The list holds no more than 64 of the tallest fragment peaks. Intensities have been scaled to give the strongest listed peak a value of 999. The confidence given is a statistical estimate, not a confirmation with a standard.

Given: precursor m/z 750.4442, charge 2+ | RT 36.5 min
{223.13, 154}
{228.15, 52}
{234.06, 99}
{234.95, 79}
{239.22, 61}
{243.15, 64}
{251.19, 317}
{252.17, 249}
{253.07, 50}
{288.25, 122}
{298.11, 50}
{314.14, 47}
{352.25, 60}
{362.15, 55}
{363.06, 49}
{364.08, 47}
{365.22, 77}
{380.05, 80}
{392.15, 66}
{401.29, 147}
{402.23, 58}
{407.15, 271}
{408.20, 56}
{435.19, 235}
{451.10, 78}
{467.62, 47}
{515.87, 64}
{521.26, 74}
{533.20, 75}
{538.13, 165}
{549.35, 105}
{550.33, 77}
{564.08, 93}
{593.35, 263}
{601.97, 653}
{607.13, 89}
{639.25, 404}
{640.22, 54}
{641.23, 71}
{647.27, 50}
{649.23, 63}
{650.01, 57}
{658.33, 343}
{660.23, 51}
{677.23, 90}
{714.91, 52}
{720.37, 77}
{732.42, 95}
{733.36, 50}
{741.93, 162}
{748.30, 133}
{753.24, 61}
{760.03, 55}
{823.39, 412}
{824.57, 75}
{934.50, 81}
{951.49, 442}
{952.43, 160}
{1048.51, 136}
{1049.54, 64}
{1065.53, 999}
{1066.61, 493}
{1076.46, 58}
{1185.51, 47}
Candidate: ALLHNQAITHLLR
Reliability: 99%
Mass error: +0.4 ppm; Share of listed intensity explained: 65%; Backbone bonds with an ion: 11 of 12; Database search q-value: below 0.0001; From protein: Ribonuclease HIII (rnhC, P94541); Protein positions: 180-192; Protein's organism: Bacillus subtilis; Observed mass: 1498.874 Da; Order taken from the database: L12-R13
Fragment ions: 1065.53 is y9 | 601.97 is y10^2 | 1066.61 is y9 13C | 951.49 is y8 | 823.39 is y7 | 639.25 is y5 | 658.33 is y11^2 | 407.15 is a4 | 435.19 is b4 | 538.13 is y4 | 952.43 is y8 13C | 401.29 is y3 | 1048.51 is y9-NH3 | 748.30 is b7 | 288.25 is y2 | 549.35 is b5 | 677.23 is b6 | 934.50 is y8-NH3 or a9 | 720.37 is a7 | 533.20 is y9^2 | 824.57 is y7 13C | 1049.54 is y9-NH3 13C | 640.22 is y5 13C | 714.91 is y12^2 | 660.23 is b6-NH3 | 298.11 is b3 | 1185.51 is y10-NH3

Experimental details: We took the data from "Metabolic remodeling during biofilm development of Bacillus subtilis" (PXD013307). Species of origin: Bacillus subtilis subsp. subtilis NCIB 3610 = ATCC 6051 = DSM 10. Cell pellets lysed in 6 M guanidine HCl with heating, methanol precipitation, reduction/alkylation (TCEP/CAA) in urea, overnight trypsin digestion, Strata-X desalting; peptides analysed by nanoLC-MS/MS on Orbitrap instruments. Conditions of this sample: strain: NCIB 3610; material: pellicle biofilm cells; time: 32 h. The digesting enzyme was trypsin. Fragmentation type: HCD. Fragment masses are of low resolution, good to about 0.5 m/z.